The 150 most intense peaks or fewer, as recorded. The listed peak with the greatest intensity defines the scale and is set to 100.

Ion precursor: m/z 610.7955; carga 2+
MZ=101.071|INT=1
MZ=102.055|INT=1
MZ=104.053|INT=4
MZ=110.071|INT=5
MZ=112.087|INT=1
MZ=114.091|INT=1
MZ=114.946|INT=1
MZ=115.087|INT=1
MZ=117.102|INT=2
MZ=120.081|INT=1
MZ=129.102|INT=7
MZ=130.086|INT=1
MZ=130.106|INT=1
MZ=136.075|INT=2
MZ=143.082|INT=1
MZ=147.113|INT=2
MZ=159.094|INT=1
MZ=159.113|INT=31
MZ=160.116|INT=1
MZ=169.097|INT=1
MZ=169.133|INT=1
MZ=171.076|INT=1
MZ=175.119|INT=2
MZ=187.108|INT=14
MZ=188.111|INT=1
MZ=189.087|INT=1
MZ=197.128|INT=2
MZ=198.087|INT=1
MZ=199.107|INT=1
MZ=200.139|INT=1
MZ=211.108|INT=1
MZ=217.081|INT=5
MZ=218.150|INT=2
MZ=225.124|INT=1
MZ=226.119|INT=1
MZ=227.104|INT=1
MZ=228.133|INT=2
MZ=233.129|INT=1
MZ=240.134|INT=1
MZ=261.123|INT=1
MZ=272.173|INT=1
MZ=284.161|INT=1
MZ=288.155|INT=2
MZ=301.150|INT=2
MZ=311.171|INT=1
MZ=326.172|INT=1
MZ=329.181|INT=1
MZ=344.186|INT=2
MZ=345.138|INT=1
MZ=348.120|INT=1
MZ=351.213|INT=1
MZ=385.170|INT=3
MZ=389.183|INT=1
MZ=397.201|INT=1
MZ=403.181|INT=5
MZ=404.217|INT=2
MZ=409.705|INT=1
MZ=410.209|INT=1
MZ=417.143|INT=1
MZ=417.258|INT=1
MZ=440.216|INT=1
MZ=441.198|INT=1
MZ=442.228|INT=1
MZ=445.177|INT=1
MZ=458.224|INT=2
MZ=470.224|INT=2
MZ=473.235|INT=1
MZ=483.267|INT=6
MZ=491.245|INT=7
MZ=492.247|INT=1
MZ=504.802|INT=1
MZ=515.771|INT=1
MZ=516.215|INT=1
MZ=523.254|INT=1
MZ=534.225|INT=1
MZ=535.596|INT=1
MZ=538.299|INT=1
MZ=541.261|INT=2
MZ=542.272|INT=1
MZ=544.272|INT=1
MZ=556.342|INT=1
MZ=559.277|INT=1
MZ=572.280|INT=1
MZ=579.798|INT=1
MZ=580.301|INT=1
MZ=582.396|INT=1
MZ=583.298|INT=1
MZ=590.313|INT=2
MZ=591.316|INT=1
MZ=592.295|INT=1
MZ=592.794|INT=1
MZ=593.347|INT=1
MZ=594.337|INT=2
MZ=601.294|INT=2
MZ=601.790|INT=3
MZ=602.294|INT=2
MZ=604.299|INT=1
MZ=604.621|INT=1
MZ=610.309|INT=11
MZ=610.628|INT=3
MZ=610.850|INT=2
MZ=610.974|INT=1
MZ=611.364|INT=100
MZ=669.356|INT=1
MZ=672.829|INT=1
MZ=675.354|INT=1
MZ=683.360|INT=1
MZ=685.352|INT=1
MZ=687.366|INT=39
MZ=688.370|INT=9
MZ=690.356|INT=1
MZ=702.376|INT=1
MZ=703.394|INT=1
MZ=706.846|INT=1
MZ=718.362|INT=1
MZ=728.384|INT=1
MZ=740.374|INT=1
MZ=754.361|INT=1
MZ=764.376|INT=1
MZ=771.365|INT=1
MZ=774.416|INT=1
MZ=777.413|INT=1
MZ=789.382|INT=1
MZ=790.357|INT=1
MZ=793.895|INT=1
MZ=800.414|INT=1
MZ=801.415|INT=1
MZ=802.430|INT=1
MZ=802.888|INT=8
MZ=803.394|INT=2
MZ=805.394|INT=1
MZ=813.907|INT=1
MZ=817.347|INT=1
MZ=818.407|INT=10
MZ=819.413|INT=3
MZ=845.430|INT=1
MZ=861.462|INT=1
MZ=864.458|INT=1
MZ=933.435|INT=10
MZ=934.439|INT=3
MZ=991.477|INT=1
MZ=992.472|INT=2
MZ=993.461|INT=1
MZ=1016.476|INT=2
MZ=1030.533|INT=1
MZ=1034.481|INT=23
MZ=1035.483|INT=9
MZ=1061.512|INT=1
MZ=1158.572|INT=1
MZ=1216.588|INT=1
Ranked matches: {"SVTDMPVSGEAK": "secure"}
Calculated monoisotopic mass: 1219.5755 Da
Mass error: +0.8 ppm
Share of listed intensity explained: 51%
Bonds covered: 9 of 11
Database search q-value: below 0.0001
Species: Akkermansia muciniphila
Precursor neutral mass: 1219.576 Da
What each peak is: 102.06: immonium E, 104.05: immonium M, 129.10: y1-H2O, 130.09: y1-NH3, 130.11: y1-H2O+i, 147.11: y1, 159.11: a2, 160.12: a2+i, 169.10: b2-H2O, 169.13: int PV-CO, 187.11: b2, 188.11: b2+i, 189.09: int TD-CO, 197.13: int PV, 200.14: y2-H2O, 217.08: int TD, 218.15: y2, 284.16: int PVS, 288.16: b3, 329.18: y3-H2O, 344.19: y7(2+), 345.14: int SGEA, 348.12: int TDM, 385.17: b4-H2O, 403.18: b4, 404.22: y4, 409.71: y8(2+), 410.21: y8(2+)+i, 445.18: int TDMP, 470.22: int PVSGE, 473.24: y5-H2O, 491.25: y5, 492.25: y5+i, 516.22: b5-H2O, 534.23: b5, 541.26: int PVSGEA, 590.31: y6, 591.32: y6+i, 601.79: parent-H2O(2+), 602.29: parent-H2O(2+)+i, 669.36: y7-H2O, 687.37: y7, 688.37: y7+i, 818.41: y8, 819.41: y8+i, 933.44: y9, 934.44: y9+i, 1016.48: y10-H2O, 1034.48: y10, 1035.48: y10+i

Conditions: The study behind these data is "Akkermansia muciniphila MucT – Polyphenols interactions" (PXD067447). The sample was prepared from Akkermansia muciniphila ATCC BAA-835. Experimental condition: strain: MucT (ATCC BAA-835); material: cells; medium: basal medium; treatment: vehicle control; time: 21 h. Digested with trypsin. Spectra were recorded on Orbitrap Exploris 480 using HCD fragmentation.